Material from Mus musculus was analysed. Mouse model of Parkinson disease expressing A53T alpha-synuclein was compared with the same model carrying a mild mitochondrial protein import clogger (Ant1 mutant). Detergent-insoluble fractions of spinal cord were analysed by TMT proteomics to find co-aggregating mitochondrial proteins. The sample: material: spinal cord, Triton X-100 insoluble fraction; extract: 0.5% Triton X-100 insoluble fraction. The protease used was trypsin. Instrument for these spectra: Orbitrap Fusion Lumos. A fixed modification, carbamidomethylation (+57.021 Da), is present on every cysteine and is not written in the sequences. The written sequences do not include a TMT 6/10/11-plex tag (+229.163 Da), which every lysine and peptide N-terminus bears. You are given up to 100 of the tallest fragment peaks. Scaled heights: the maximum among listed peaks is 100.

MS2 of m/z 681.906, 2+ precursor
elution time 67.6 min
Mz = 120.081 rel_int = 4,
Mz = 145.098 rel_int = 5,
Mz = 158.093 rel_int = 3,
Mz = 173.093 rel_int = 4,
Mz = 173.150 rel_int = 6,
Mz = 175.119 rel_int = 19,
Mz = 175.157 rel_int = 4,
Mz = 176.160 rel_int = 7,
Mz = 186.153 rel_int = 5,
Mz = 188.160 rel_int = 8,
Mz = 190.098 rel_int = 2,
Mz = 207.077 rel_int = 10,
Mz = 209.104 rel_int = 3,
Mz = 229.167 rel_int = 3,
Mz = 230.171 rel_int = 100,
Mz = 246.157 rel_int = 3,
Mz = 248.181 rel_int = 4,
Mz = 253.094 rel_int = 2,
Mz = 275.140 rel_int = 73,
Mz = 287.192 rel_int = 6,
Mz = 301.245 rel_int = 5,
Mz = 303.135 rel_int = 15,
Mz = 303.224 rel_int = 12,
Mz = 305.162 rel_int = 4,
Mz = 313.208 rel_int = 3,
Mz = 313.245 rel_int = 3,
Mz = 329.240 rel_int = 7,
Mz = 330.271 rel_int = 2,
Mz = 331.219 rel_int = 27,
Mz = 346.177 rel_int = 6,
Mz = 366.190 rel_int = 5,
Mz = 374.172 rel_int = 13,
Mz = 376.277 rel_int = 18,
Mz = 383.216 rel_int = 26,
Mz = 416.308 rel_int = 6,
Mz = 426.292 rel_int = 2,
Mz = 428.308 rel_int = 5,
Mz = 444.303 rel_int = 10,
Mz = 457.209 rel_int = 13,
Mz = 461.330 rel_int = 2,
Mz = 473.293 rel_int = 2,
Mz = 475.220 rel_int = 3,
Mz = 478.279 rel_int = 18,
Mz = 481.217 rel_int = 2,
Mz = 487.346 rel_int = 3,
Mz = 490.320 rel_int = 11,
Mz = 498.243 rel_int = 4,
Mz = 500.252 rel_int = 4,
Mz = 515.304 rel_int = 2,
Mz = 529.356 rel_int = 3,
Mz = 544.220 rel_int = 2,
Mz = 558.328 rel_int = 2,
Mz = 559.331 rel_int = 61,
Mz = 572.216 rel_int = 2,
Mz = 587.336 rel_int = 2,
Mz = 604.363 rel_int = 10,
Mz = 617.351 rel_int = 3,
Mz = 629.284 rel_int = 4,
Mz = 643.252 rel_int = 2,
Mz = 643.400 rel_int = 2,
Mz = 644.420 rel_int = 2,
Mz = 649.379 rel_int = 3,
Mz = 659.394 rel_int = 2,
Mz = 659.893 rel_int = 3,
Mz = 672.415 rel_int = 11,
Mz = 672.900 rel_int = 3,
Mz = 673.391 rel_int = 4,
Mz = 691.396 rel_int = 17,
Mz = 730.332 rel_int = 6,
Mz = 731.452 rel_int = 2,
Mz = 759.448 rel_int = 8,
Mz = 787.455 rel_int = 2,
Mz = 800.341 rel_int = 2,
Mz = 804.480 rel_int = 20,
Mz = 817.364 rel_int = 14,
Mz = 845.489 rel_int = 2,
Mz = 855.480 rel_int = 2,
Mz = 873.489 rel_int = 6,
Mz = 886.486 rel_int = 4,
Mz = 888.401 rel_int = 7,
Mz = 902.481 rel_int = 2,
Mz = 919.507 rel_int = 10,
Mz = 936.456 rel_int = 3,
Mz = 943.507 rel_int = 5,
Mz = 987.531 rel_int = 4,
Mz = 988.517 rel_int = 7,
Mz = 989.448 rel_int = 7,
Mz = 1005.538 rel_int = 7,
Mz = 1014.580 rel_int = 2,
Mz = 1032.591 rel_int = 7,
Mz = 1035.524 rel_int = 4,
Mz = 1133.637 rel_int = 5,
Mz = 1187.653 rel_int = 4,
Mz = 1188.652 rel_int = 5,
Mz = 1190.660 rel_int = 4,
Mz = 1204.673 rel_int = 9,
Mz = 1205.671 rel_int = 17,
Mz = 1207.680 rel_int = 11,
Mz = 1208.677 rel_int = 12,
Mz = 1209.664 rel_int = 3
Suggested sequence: TIDLSNNK
How sure: near certain, 99%
Modifications: only the fixed ones
Molecular formula: C53[13C]8H105N13[15N]2O19
Calculated monoisotopic mass: 1361.7920 Da
Share of listed intensity explained: 43%
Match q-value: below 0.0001
Taxon: Mus musculus
Order taken from the database: none
Ions assigned:
* 376.277 = y1
* 490.320 = y2
* 604.363 = y3
* 691.396 = y4
* 804.480 = y5
* 919.507 = y6
* 1032.591 = y7
* 331.219 = b1
* 444.303 = b2
* 559.331 = b3
* 672.415 = b4
* 759.448 = b5
* 873.489 = b6
* 987.531 = b7
* 473.293 = y2-17
* 587.336 = y3-17
* 787.455 = y5-17
* 902.481 = y6-17
* 1014.580 = y7-18
* 426.292 = b2-18
* 855.480 = b6-18
* 303.224 = a1
* 416.308 = a2
* 644.420 = a4
* 731.452 = a5
* 672.900 = precursor-18^2+
* 673.391 = precursor-17^2+
* 230.171 = cleaved tag
Looks chimeric with: VVTNQDGVFR, charge 2, m/z 682.38; its peaks: y1 175.119, b2 428.308, y4 478.279, b3 529.356, b4 643.400, b6 886.486, y8 936.456, b7 943.507, y9 1035.524